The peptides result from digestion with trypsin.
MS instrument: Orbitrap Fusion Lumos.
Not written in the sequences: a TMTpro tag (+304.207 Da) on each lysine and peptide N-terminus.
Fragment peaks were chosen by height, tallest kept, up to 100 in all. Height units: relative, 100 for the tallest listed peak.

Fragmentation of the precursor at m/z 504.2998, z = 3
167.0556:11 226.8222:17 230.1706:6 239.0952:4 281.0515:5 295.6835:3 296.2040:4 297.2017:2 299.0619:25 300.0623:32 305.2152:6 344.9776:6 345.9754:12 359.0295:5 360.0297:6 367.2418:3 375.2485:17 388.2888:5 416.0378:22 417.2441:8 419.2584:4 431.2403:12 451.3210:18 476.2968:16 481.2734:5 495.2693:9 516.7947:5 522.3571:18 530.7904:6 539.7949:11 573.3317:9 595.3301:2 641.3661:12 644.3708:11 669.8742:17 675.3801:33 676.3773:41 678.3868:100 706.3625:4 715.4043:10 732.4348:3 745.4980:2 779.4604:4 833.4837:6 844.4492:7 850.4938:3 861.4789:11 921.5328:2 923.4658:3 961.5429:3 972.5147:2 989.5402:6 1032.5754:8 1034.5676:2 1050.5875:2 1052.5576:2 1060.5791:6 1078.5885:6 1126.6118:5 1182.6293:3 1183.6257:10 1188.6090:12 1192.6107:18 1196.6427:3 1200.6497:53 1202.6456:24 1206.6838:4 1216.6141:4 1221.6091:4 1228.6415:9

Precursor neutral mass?
That works out to 1509.878 Da: (m/z − 1.00728) × 3.

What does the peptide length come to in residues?
8 residues long.

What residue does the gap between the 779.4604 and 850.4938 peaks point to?
That is a gap of 71.0334, so it matches alanine (A) (residue mass 71.0371).

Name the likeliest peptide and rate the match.
REAAEQAK, 0.99

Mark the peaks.
451.3210 -> y1, 522.3571 -> y2, 779.4604 -> y4, 850.4938 -> y5, 921.5328 -> y6, 1050.5875 -> y7, 295.6835 -> b2²⁺, 732.4348 -> b4, 861.4789 -> b5, 431.2403 -> b5²⁺, 989.5402 -> b6, 495.2693 -> b6²⁺, 1060.5791 -> b7, 530.7904 -> b7²⁺, 833.4837 -> y5-NH3, 417.2441 -> y5-NH3²⁺, 1032.5754 -> y7-H2O, 516.7947 -> y7-H2O²⁺, 573.3317 -> b2-NH3, 644.3708 -> b3-NH3, 715.4043 -> b4-NH3, 844.4492 -> b5-NH3, 972.5147 -> b6-NH3, 961.5429 -> a6, 305.2152 -> intact tag